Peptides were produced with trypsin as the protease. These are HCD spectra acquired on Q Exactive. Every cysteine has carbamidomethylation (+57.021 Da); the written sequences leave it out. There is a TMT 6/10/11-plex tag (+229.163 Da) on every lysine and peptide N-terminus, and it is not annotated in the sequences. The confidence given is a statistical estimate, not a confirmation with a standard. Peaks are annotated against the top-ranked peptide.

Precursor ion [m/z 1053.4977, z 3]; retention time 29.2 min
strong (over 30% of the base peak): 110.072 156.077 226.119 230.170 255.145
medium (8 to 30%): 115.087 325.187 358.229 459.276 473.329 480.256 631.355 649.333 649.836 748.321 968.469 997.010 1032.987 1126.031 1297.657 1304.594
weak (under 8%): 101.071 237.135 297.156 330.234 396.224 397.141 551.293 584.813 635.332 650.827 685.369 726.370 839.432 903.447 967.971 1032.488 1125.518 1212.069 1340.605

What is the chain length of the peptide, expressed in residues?
27 residues long.

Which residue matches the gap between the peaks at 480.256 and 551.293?
Peak-to-peak difference 71.037; matches alanine (A), residue mass 71.037.

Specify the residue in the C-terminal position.
H = histidine.

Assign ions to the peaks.
156.077: y1, 255.145: y2, 480.256: y4, 551.293: y5, 358.229: b1, 459.276: b2, 685.369: b4, 584.813: b8²⁺, 1297.657: b9, 649.333: b9²⁺, 726.370: b11²⁺, 903.447: b14²⁺, 967.971: b15²⁺, 1032.488: b16²⁺, 1125.518: b18²⁺, 1304.594: b22²⁺, 237.135: y2-H2O, 330.234: a1, 226.119: internal PQ, 297.156: internal APQ, 325.187: internal PQV, 396.224: internal APQV, 101.071: immonium Q, 110.072: immonium H, 230.170: whole tag, 649.836: b9²⁺ isotope

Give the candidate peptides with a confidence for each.
  QTPERPTEEPGPQEEEGETAGEAPQVH 99%

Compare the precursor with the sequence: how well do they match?
A theoretical m/z of 1053.4952 puts the error at +2.3 ppm.

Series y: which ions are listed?
y1, y2, y4 and y5.

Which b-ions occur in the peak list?
b1, b2, b4, b8, b9, b11, b14, b15, b16, b18 and b22.

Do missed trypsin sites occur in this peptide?
Missed cleavages: none.